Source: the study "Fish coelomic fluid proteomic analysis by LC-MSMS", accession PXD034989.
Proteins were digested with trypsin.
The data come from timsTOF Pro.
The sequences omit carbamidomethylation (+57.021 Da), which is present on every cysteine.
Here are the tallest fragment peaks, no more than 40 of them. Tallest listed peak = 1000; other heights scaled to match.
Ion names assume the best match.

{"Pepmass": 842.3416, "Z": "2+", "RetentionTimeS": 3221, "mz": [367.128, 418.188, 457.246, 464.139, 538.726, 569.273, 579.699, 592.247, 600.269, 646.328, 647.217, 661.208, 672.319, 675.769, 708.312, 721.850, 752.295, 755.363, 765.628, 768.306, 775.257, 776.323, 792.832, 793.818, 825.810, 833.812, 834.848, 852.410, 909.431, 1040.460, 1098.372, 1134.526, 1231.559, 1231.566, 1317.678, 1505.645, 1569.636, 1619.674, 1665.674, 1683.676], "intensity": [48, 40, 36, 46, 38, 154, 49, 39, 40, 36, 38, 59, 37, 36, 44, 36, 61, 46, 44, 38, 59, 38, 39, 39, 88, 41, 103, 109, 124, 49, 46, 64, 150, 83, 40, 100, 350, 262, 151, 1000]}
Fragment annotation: 569.273 y4, 755.363 y5 +W, 852.410 y6 +P, 909.431 y7 +G, 1569.636 y13, 775.257 b7, 1505.645 y13-CH4SO, 776.323 y13-H2O^2+, 367.128 b4-NH3, 1683.676 precursor
Leading candidate: NPDGDM(+15.99)EGPWCYVK [90%]
Molecular formula: C72H102N18O25S2; Theoretical neutral mass: 1682.6705 Da; Precursor mass error: -1.1 ppm; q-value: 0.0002; Order not fixed by the main ion series: P2-E7, C11-K14